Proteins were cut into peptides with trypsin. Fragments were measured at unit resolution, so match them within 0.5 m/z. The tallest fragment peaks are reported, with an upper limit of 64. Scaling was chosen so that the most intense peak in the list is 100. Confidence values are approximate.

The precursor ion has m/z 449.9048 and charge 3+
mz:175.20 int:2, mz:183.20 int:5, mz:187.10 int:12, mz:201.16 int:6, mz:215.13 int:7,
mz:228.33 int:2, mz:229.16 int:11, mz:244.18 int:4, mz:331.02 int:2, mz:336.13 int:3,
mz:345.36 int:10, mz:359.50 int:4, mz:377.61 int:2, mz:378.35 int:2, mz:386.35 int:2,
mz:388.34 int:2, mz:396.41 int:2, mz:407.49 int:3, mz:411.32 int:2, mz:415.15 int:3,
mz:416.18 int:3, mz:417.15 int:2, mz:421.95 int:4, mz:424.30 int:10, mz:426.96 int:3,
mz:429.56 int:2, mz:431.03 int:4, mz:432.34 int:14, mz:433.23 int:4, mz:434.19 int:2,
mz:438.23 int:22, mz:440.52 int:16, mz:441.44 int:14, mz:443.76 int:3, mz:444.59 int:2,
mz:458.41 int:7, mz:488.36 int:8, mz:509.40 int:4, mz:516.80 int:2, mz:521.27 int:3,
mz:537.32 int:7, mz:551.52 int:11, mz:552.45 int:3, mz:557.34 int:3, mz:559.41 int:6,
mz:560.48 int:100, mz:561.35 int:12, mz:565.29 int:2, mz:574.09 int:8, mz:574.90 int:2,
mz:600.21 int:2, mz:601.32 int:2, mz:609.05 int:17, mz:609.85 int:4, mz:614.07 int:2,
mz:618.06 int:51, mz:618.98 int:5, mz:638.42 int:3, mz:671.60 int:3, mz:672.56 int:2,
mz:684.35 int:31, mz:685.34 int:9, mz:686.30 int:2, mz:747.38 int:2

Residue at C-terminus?
K, that is, lysine.

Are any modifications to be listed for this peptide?
No, there is none to report.

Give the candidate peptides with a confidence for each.
LDSEKDTAEVLK
Probability: 99%

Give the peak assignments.
y4 488.36, y5 559.41, y10(2+) 560.48, y11(2+) 618.06, b2 229.16, y10-18(2+) 551.52, y11-18(2+) 609.05, a2 201.16